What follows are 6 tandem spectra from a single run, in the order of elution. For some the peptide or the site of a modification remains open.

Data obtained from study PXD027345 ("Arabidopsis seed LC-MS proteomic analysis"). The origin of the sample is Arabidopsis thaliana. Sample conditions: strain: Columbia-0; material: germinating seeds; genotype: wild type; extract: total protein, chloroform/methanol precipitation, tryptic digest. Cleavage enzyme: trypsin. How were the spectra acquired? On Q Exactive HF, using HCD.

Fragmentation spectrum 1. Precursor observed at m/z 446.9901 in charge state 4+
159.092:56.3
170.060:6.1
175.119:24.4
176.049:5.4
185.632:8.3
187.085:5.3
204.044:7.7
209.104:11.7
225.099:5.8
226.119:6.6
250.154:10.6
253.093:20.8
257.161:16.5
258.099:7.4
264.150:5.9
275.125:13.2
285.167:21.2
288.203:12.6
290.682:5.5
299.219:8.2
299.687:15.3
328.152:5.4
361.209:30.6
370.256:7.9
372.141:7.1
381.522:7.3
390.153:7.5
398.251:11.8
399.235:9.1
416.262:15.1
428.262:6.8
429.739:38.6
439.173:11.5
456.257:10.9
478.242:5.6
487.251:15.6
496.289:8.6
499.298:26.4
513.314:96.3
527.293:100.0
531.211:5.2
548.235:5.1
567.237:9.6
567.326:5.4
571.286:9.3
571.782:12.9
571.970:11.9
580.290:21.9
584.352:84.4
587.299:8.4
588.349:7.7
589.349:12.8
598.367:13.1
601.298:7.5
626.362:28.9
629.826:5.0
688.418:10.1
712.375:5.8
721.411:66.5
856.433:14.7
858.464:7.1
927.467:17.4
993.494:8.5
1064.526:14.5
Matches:
1) AGRIEVWDHHAPQLR, 99%
Cleavages seen: 13 of 14 | Specificity: one end was not made by the enzyme
Labelled peaks:
159.092:56.3 imm. W
170.060:6.1 ?
175.119:24.4 y1
176.049:5.4 ?
185.632:8.3 ?
187.085:5.3 ?
204.044:7.7 ?
209.104:11.7 int. HA
225.099:5.8 int. DH-CO
226.119:6.6 int. PQ
250.154:10.6 ?
253.093:20.8 int. DH
257.161:16.5 y4++
258.099:7.4 ?
264.150:5.9 b5++
275.125:13.2 int. HH
285.167:21.2 b3
288.203:12.6 y2
290.682:5.5 ?
299.219:8.2 ?
299.687:15.3 ?
328.152:5.4 ?
361.209:30.6 y6++
370.256:7.9 a4
372.141:7.1 ?
381.522:7.3 ?
390.153:7.5 int. DHH
398.251:11.8 b4
399.235:9.1 y3-NH3
416.262:15.1 y3
428.262:6.8 ?
429.739:38.6 y7++
439.173:11.5 int. WDH
456.257:10.9 int. GRIE
478.242:5.6 y8-H2O++
487.251:15.6 y8++
496.289:8.6 y4-NH3
499.298:26.4 a5
513.314:96.3 y4
527.293:100.0 b5
531.211:5.2 ?
548.235:5.1 ?
567.237:9.6 ?
567.326:5.4 y5-NH3
571.286:9.3 y9-H2O++
571.782:12.9 y9-NH3++
571.970:11.9 y14+++
580.290:21.9 y9++
584.352:84.4 y5
587.299:8.4 ?
588.349:7.7 ?
589.349:12.8 ?
598.367:13.1 a6
601.298:7.5 b10++
626.362:28.9 b6
629.826:5.0 y10++
688.418:10.1 ?
712.375:5.8 ?
721.411:66.5 y6
856.433:14.7 ?
858.464:7.1 y7
927.467:17.4 b8
993.494:8.5 ?
1064.526:14.5 b9

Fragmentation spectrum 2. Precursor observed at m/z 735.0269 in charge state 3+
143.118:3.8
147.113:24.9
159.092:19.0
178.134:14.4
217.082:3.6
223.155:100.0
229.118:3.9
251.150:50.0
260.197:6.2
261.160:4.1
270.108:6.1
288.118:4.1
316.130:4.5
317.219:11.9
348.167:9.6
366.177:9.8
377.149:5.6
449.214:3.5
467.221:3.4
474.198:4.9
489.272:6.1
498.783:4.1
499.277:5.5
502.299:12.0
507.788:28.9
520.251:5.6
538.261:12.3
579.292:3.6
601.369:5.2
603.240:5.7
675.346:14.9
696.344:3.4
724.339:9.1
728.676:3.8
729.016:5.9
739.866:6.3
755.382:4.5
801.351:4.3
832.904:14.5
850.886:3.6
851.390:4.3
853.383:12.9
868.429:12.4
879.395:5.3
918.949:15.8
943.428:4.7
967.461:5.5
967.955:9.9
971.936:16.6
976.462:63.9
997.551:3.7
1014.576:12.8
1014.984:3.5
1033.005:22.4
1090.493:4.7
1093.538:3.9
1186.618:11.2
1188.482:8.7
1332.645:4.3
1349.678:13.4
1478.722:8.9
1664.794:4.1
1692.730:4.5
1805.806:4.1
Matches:
1) HIDTAWEYGDQREVGQGIK at M+1, 99%
Cleavages seen: 15 of 18
Labelled peaks:
143.118:3.8 ?
147.113:24.9 y1
159.092:19.0 imm. W
178.134:14.4 ?
217.082:3.6 int. DT
223.155:100.0 a2
229.118:3.9 int. ID
251.150:50.0 b2
260.197:6.2 y2
261.160:4.1 ?
270.108:6.1 int. DTA-H2O
288.118:4.1 int. DTA
316.130:4.5 int. WE
317.219:11.9 y3
348.167:9.6 b3-H2O
366.177:9.8 b3
377.149:5.6 ?
449.214:3.5 b4-H2O
467.221:3.4 b4
474.198:4.9 int. DTAW
489.272:6.1 ?
498.783:4.1 y9-H2O++
499.277:5.5 y9-NH3++
502.299:12.0 y5
507.788:28.9 y9++
520.251:5.6 b5-H2O
538.261:12.3 b5
579.292:3.6 ?
601.369:5.2 y6
603.240:5.7 ?
675.346:14.9 y12++
696.344:3.4 a6
724.339:9.1 b6
728.676:3.8 ?
729.016:5.9 prec-NH3+++
739.866:6.3 y13++
755.382:4.5 ?
801.351:4.3 b13++
832.904:14.5 y14++
850.886:3.6 b14++
851.390:4.3 b14++ M+1
853.383:12.9 b7
868.429:12.4 y15++
879.395:5.3 b15++
918.949:15.8 y16++
943.428:4.7 b16++
967.461:5.5 y17-H2O++
967.955:9.9 y17-NH3++
971.936:16.6 b17++
976.462:63.9 y17++
997.551:3.7 y9-NH3
1014.576:12.8 y9
1014.984:3.5 ?
1033.005:22.4 y18++
1090.493:4.7 ?
1093.538:3.9 ?
1186.618:11.2 y11
1188.482:8.7 ?
1332.645:4.3 y12-NH3
1349.678:13.4 y12
1478.722:8.9 y13
1664.794:4.1 y14
1692.730:4.5 ?
1805.806:4.1 ?

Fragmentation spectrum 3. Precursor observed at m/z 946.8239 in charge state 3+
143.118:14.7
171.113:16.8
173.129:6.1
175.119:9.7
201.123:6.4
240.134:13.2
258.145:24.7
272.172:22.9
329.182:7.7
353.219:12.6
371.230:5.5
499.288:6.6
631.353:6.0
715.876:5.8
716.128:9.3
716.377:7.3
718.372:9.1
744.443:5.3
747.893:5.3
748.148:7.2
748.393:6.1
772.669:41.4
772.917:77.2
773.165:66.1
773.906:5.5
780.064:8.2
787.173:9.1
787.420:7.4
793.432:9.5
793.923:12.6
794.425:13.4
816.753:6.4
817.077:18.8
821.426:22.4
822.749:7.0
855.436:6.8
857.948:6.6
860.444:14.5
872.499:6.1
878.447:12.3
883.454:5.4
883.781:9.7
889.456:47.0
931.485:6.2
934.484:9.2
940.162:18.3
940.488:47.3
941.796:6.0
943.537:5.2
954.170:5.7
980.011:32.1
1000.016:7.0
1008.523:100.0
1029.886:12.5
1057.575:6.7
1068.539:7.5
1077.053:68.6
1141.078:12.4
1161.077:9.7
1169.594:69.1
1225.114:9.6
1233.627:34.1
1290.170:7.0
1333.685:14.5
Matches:
1) ATSNRFQWVEFKTNANAQINTLAGR at M+1, 75%
2) ATSNRFQWVEFKTN[Deamidated]ANAQINTLAGR, 5%
Labelled peaks under the best match:
143.118:14.7 ?
171.113:16.8 ?
173.129:6.1 ?
175.119:9.7 y1
201.123:6.4 ?
240.134:13.2 ?
258.145:24.7 ?
272.172:22.9 ?
329.182:7.7 ?
353.219:12.6 ?
371.230:5.5 ?
499.288:6.6 ?
631.353:6.0 y6
715.876:5.8 ?
716.128:9.3 ?
716.377:7.3 ?
718.372:9.1 ?
744.443:5.3 y7
747.893:5.3 ?
748.148:7.2 ?
748.393:6.1 ?
772.669:41.4 ?
772.917:77.2 ?
773.165:66.1 ?
773.906:5.5 ?
780.064:8.2 ?
787.173:9.1 ?
787.420:7.4 ?
793.432:9.5 ?
793.923:12.6 ?
794.425:13.4 ?
816.753:6.4 ?
817.077:18.8 ?
821.426:22.4 ?
822.749:7.0 ?
855.436:6.8 b14++
857.948:6.6 ?
860.444:14.5 ?
872.499:6.1 y8
878.447:12.3 ?
883.454:5.4 ?
883.781:9.7 ?
889.456:47.0 ?
931.485:6.2 ?
934.484:9.2 ?
940.162:18.3 ?
940.488:47.3 prec-H2O+++
941.796:6.0 ?
943.537:5.2 y9
954.170:5.7 ?
980.011:32.1 ?
1000.016:7.0 ?
1008.523:100.0 y18-NH3++
1029.886:12.5 ?
1057.575:6.7 y10
1068.539:7.5 ?
1077.053:68.6 ?
1141.078:12.4 ?
1161.077:9.7 b20++
1169.594:69.1 ?
1225.114:9.6 ?
1233.627:34.1 ?
1290.170:7.0 ?
1333.685:14.5 ?

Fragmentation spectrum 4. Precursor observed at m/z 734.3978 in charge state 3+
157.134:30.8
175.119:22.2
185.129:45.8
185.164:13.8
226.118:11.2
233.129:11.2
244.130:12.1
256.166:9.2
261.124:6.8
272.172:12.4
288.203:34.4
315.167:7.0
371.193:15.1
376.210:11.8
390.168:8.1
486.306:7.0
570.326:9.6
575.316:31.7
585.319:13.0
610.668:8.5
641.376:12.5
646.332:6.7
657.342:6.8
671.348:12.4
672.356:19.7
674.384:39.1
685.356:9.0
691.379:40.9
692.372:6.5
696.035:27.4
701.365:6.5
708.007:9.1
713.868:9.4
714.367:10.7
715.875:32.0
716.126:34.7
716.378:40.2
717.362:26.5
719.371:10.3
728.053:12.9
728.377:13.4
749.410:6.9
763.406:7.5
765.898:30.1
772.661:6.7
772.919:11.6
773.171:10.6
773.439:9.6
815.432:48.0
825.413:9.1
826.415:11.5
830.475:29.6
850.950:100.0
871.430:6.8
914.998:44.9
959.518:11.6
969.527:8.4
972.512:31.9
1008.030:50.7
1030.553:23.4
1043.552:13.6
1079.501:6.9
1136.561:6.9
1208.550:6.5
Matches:
1) LAADKAVTRQDAEGVVSAELR at M+2, 99%
Cleavages seen: 15 of 20
Labelled peaks:
157.134:30.8 a2
175.119:22.2 y1
185.129:45.8 b2
185.164:13.8 ?
226.118:11.2 ?
233.129:11.2 ?
244.130:12.1 int. DK
256.166:9.2 b3
261.124:6.8 ?
272.172:12.4 ?
288.203:34.4 y2
315.167:7.0 int. ADK
371.193:15.1 b4
376.210:11.8 ?
390.168:8.1 ?
486.306:7.0 ?
570.326:9.6 b6
575.316:31.7 y5
585.319:13.0 b11++
610.668:8.5 ?
641.376:12.5 ?
646.332:6.7 ?
657.342:6.8 ?
671.348:12.4 ?
672.356:19.7 y19+++
674.384:39.1 y6
685.356:9.0 b13++
691.379:40.9 ?
692.372:6.5 ?
696.035:27.4 y20+++
701.365:6.5 ?
708.007:9.1 ?
713.868:9.4 b14++
714.367:10.7 b14++ M+1
715.875:32.0 ?
716.126:34.7 ?
716.378:40.2 ?
717.362:26.5 ?
719.371:10.3 ?
728.053:12.9 prec-NH3+++
728.377:13.4 ?
749.410:6.9 ?
763.406:7.5 b15++
765.898:30.1 y14++
772.661:6.7 ?
772.919:11.6 ?
773.171:10.6 ?
773.439:9.6 ?
815.432:48.0 y15++
825.413:9.1 ?
826.415:11.5 ?
830.475:29.6 y8
850.950:100.0 y16++
871.430:6.8 ?
914.998:44.9 y17++
959.518:11.6 y9
969.527:8.4 ?
972.512:31.9 y18++
1008.030:50.7 y19++
1030.553:23.4 y10
1043.552:13.6 y20++
1079.501:6.9 ?
1136.561:6.9 ?
1208.550:6.5 ?

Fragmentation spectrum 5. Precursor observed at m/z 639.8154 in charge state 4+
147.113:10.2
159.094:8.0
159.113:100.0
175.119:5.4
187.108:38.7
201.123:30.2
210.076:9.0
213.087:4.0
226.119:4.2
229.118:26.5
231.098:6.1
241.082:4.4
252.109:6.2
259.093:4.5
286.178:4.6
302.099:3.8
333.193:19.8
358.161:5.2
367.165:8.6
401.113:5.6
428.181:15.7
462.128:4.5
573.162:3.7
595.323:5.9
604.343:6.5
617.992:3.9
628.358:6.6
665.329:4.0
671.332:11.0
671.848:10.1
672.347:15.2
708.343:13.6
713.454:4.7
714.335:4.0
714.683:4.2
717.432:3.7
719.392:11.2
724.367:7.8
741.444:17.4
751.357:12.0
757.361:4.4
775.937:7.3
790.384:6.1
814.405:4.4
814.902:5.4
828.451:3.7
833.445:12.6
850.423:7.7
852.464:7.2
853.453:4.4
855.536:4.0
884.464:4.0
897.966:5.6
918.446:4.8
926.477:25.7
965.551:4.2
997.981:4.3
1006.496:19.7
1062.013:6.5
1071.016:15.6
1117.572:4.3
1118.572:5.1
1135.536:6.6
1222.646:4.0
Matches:
1) SVVEEC[Carbamidomethyl]GEDISKEQLKEYVWK at M+1, 99%
Cleavages seen: 16 of 20
Labelled peaks:
147.113:10.2 y1
159.094:8.0 imm. W
159.113:100.0 a2
175.119:5.4 ?
187.108:38.7 b2
201.123:30.2 int. IS
210.076:9.0 ?
213.087:4.0 ?
226.119:4.2 ?
229.118:26.5 int. VE
231.098:6.1 int. EE-CO
241.082:4.4 int. EE-H2O
252.109:6.2 ?
259.093:4.5 int. EE
286.178:4.6 b3
302.099:3.8 int. GED
333.193:19.8 y2
358.161:5.2 int. VEE
367.165:8.6 ?
401.113:5.6 ?
428.181:15.7 ?
462.128:4.5 int. C[Carbamidomethyl]GED
573.162:3.7 ?
595.323:5.9 y4
604.343:6.5 ?
617.992:3.9 y15+++
628.358:6.6 ?
665.329:4.0 ?
671.332:11.0 y16+++
671.848:10.1 ?
672.347:15.2 ?
708.343:13.6 ?
713.454:4.7 ?
714.335:4.0 ?
714.683:4.2 ?
717.432:3.7 ?
719.392:11.2 y11++
724.367:7.8 y5
741.444:17.4 ?
751.357:12.0 ?
757.361:4.4 y18+++
775.937:7.3 y12++
790.384:6.1 y19+++
814.405:4.4 ?
814.902:5.4 ?
828.451:3.7 ?
833.445:12.6 y13++
850.423:7.7 ?
852.464:7.2 y6
853.453:4.4 ?
855.536:4.0 ?
884.464:4.0 ?
897.966:5.6 y14++
918.446:4.8 ?
926.477:25.7 y15++
965.551:4.2 y7
997.981:4.3 y16-NH3++
1006.496:19.7 y16++
1062.013:6.5 y17-H2O++
1071.016:15.6 y17++
1117.572:4.3 ?
1118.572:5.1 ?
1135.536:6.6 y18++
1222.646:4.0 y9

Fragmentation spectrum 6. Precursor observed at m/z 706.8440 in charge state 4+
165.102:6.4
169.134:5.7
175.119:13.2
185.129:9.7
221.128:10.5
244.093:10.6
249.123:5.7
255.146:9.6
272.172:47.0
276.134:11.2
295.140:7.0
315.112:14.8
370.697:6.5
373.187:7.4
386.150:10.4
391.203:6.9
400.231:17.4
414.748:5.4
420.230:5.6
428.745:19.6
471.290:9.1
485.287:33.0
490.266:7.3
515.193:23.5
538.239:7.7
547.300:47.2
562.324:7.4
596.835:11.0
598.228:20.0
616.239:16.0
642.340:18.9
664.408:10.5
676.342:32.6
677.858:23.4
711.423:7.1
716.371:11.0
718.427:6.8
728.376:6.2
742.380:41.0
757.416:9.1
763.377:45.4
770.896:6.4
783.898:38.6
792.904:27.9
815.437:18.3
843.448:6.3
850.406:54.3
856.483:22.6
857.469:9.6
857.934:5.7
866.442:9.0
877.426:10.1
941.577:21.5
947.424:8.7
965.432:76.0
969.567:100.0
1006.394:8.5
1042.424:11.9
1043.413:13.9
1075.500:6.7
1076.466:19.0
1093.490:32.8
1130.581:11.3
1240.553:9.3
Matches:
1) GRGLMGK[Carbamidomethyl]VIPGC[Carbamidomethyl]AETFQDSSEFQPR, 35%
2) [Carbamidomethyl]-GRGLMGKVIPGC[Carbamidomethyl]AETFQDSSEFQPR, 20%
3) GRGLM[Carbamidomethyl]GKVIPGC[Carbamidomethyl]AETFQDSSEFQPR, 10%
Labelled peaks under the best match:
165.102:6.4 ?
169.134:5.7 ?
175.119:13.2 y1
185.129:9.7 ?
221.128:10.5 int. TF-CO
244.093:10.6 int. QD
249.123:5.7 int. TF
255.146:9.6 y2-NH3
272.172:47.0 y2
276.134:11.2 int. FQ
295.140:7.0 ?
315.112:14.8 int. PGC[Carbamidomethyl]
370.697:6.5 b7-NH3++
373.187:7.4 y6-H2O++
386.150:10.4 int. PGC[Carbamidomethyl]A
391.203:6.9 ?
400.231:17.4 y3
414.748:5.4 ?
420.230:5.6 b8-NH3++
428.745:19.6 b8++
471.290:9.1 ?
485.287:33.0 b9++
490.266:7.3 ?
515.193:23.5 int. PGC[Carbamidomethyl]AE
538.239:7.7 y9-H2O++
547.300:47.2 y4
562.324:7.4 b11++
596.835:11.0 ?
598.228:20.0 ?
616.239:16.0 int. PGC[Carbamidomethyl]AET
642.340:18.9 b12++
664.408:10.5 ?
676.342:32.6 y5
677.858:23.4 b13++
711.423:7.1 ?
716.371:11.0 ?
718.427:6.8 ?
728.376:6.2 ?
742.380:41.0 b14++
757.416:9.1 b7
763.377:45.4 y6
770.896:6.4 ?
783.898:38.6 b15-H2O++
792.904:27.9 b15++
815.437:18.3 ?
843.448:6.3 ?
850.406:54.3 y7
856.483:22.6 b8
857.469:9.6 ?
857.934:5.7 ?
866.442:9.0 b16++
877.426:10.1 ?
941.577:21.5 a9
947.424:8.7 y8-H2O
965.432:76.0 y8
969.567:100.0 b9
1006.394:8.5 ?
1042.424:11.9 ?
1043.413:13.9 ?
1075.500:6.7 ?
1076.466:19.0 y9-NH3
1093.490:32.8 y9
1130.581:11.3 ?
1240.553:9.3 y10